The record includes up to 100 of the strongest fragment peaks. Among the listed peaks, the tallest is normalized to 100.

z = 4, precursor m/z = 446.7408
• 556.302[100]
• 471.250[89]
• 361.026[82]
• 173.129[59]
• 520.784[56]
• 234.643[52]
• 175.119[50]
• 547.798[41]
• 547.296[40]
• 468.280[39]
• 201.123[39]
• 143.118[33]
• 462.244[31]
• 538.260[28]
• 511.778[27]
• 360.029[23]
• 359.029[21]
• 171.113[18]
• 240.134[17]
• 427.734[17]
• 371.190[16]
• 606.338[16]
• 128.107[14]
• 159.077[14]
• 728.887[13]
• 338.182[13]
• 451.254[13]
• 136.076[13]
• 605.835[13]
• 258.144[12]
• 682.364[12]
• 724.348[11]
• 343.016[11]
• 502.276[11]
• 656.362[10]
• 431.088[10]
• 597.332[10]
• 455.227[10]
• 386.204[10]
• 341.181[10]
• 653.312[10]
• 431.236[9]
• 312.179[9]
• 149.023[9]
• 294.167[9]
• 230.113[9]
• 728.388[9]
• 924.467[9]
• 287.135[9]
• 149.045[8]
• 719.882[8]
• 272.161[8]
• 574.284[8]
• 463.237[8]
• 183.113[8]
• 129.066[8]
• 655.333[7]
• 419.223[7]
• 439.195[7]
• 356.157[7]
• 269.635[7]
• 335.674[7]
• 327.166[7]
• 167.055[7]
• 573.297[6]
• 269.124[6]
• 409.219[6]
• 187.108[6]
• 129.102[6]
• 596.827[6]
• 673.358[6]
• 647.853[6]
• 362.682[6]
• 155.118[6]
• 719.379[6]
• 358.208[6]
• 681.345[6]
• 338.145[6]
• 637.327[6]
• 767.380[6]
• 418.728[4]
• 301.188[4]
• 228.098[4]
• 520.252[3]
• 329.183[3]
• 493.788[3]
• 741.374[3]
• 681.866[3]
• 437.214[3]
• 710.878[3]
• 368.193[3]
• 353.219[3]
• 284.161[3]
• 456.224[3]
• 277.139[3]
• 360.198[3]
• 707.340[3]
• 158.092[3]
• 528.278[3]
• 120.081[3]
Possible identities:
  VTGAGSTVAVSLASDHRR 99%
Mods: none | Error: +0.2 ppm | Explained intensity: 70% | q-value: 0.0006 | Neutral mass: 1782.934 Da | Residues the ladder does not order: V1-T2, S14-D15, H16-R17
Annotation: [(175.119, "y1 +R"), (468.280, "y3 +HR"), (234.643, "y3(2+)"), (335.674, "y5(2+) +SD"), (741.374, "y6 +A"), (371.190, "y6(2+)"), (427.734, "y7(2+) +L"), (471.250, "y8(2+) +S"), (520.784, "y9(2+) +V"), (556.302, "y10(2+) +A"), (605.835, "y11(2+) +V"), (656.362, "y12(2+) +T"), (728.388, "y14(2+) +GS"), (201.123, "b2 +VT"), (258.144, "b3 +G"), (329.183, "b4 +A"), (386.204, "b5 +G"), (574.284, "b7 +ST"), (673.358, "b8 +V"), (158.092, "y1-NH3"), (451.254, "y3-NH3"), (653.312, "y5-NH3"), (724.348, "y6-NH3"), (362.682, "y6-NH3(2+)"), (418.728, "y7-H2O(2+)"), (419.223, "y7-NH3(2+)"), (924.467, "y8-NH3"), (462.244, "y8-H2O(2+)"), (511.778, "y9-H2O(2+)"), (547.296, "y10-H2O(2+)"), (596.827, "y11-H2O(2+)"), (647.853, "y12-NH3(2+)"), (719.379, "y14-H2O(2+)"), (183.113, "b2-H2O"), (240.134, "b3-H2O"), (368.193, "b5-H2O"), (455.227, "b6-H2O"), (173.129, "a2"), (301.188, "a4"), (358.208, "a5"), (129.066, "internal GA"), (143.118, "internal VA-CO"), (159.077, "internal TG"), (171.113, "internal VA"), (187.108, "internal VS"), (230.113, "internal TGA"), (272.161, "internal TVA"), (287.135, "internal TGAG"), (294.167, "internal HR"), (456.224, "b6-H2O iso1"), (547.798, "y10-H2O(2+) iso1"), (606.338, "y11(2+) iso1"), (719.882, "y14-H2O(2+) iso1"), (728.887, "y14(2+) iso1")]

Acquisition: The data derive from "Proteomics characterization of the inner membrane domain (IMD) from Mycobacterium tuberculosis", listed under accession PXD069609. Organism(s): Mycobacterium tuberculosis TBR27. Experimental condition: material: inner membrane domain fraction; medium: Middlebrook 7H9 with OADC. The proteins had been digested by trypsin. Instrument used: Q Exactive.